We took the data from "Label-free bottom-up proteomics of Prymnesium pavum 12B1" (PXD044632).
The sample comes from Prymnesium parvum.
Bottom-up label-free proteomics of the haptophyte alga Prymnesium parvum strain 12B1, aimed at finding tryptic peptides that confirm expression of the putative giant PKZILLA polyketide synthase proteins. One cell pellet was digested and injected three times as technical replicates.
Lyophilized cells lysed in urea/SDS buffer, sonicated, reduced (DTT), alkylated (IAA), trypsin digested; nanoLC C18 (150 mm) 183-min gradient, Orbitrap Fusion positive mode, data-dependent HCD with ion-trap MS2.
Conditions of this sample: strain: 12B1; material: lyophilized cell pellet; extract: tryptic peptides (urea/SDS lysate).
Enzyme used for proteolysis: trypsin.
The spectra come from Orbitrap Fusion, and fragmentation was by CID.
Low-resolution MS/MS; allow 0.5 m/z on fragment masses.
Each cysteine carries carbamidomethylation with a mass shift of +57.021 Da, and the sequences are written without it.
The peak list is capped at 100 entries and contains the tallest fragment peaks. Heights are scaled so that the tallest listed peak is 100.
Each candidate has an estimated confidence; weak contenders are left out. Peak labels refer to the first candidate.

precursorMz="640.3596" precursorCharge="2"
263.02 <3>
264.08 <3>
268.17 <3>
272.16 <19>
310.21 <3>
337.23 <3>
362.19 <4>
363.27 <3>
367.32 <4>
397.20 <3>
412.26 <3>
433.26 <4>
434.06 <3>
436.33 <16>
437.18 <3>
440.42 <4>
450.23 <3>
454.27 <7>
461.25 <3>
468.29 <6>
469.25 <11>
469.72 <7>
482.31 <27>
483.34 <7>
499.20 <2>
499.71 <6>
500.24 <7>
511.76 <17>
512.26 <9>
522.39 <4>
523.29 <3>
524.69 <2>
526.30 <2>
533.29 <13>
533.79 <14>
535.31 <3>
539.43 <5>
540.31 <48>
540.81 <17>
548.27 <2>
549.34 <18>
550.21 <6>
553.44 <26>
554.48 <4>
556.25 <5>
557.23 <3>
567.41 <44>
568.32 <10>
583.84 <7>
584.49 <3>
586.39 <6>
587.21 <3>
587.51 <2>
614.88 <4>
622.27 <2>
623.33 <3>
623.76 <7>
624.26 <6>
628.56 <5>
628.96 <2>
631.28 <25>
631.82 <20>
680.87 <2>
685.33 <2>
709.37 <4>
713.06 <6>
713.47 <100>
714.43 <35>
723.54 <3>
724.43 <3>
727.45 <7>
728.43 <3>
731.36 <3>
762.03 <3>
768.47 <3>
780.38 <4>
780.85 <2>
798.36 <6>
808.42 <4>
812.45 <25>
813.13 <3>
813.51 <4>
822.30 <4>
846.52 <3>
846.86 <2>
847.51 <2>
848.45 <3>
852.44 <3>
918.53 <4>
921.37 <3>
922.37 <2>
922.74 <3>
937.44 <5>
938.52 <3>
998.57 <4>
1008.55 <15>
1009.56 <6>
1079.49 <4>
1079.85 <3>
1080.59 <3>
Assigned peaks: 272.16 y2 +PR; 482.31 y4 +PI; 553.44 y5 +A; 713.47 y6 +C; 812.45 y7 +V; 511.76 y9^2 +PL; 540.31 y10^2 +G; 468.29 b5; 567.41 b6 +V; 727.45 b7 +C; 798.36 b8 +A; 1008.55 b10 +PI; 367.32 y3-H2O; 337.23 b4-H2O; 450.23 b5-H2O; 549.34 b6-H2O; 709.37 b7-H2O; 631.28 parent-H2O^2; 483.34 y4 isotope; 550.21 b6-H2O isotope; 554.48 y5 isotope; 568.32 b6 isotope; 714.43 y6 isotope; 728.43 b7 isotope; 1009.56 b10 isotope
Ranking: {"LSGPLVCAPIPR": "99%"}
Formula: C57H98N16O15S; Calculated mass: 1278.7118 Da; Mass error: -5.6 ppm; Cleavages seen: 7 of 11; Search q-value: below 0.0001; Measured neutral mass: 1278.705 Da; Order not fixed by the main ion series: L1-S2, P4-L5, P9-I10, P11-R12